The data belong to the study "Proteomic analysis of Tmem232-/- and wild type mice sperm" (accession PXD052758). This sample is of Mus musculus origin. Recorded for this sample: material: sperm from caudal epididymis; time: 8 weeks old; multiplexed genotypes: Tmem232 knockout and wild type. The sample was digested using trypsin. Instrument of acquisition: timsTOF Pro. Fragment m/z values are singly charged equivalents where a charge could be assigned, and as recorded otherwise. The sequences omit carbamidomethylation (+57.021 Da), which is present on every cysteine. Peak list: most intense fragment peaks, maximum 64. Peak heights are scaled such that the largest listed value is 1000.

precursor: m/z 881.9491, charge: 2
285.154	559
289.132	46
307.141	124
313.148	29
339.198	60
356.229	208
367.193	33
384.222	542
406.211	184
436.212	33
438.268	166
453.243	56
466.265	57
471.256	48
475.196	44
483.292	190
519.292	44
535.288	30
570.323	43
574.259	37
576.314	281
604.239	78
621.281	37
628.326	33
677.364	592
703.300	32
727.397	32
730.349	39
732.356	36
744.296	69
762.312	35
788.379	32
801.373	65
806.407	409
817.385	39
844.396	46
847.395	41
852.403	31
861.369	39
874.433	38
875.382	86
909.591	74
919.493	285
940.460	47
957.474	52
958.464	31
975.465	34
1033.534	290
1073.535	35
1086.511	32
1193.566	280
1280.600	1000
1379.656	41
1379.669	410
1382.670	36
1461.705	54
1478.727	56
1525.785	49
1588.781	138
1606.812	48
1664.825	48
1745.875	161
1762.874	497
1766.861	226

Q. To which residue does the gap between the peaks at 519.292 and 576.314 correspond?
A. The match is glycine (G): gap 57.022, residue mass 57.021.

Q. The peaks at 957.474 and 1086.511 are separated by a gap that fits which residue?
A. With a residue mass of 129.043, glutamate (E) matches the gap of 129.037.

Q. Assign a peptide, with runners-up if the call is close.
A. VGQVVSCNLETGLVCK
Reliability: 0.99

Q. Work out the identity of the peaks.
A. 1280.600 is y(11), 677.364 is y(6), 285.154 is b(3), 384.222 is b(4), 1762.874 is prec, 1379.669 is y(12), 806.407 is y(7), 1033.534 is y(9), 919.493 is y(8), 576.314 is y(5), 1193.566 is y(10), 356.229 is a(4), 483.292 is b(5), 406.211 is y(3), 1588.781 is y(14)-18, 307.141 is y(2), 466.265 is b(5)-17, 1478.727 is y(13), 1461.705 is y(13)-17, 957.474 is b(9), 1606.812 is y(14), 940.460 is b(9)-17, 289.132 is y(2)-18, 844.396 is b(8), 475.196 is internal-SCNL, 519.292 is y(4), 570.323 is b(6), 730.349 is b(7), 367.193 is b(4)-17, 1086.511 is b(10)

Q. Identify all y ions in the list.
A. y2, y3, y4, y5, y6, y7, y8, y9, y10, y11, y12, y13 and y14.